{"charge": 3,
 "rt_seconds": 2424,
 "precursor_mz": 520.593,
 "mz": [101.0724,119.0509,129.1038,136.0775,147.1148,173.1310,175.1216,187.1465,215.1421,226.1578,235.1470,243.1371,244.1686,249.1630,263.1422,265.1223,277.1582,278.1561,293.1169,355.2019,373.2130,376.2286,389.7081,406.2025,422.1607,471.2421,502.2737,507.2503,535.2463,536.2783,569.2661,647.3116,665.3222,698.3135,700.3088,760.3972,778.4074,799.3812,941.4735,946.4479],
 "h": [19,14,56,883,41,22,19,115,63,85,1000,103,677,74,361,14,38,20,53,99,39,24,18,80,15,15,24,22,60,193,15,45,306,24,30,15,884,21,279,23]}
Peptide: TLEAAQFVSEHGDR 0.90
Elemental formula: C66H102N20O24 | Theoretical neutral mass: 1558.7376 Da | Bond coverage: 6 of 13 | Observed mass: 1558.757 Da
Marked peaks:
y1 175.12
y6 700.31
y7 799.38
y8 946.45
y11 3+ 406.20
b2 215.14
a2 187.15
imm. Q 101.07
Probably mixed in: VYLEYEPK, 2+, precursor 520.77. Ions: y1 147.11, y2 244.17, b2 263.14, y3 373.21, b3 376.23, y4 536.28, y5 665.32, y6 778.41, y7 941.47

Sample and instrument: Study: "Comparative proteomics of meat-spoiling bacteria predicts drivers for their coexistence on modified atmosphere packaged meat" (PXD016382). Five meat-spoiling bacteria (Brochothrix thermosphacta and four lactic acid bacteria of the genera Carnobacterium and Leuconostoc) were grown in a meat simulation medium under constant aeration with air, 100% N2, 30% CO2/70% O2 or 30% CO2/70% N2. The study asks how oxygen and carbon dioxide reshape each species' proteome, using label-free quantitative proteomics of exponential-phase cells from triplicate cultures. Proteolysis was carried out with trypsin. The instrument was Q Exactive HF-X, and the fragmentation method was HCD.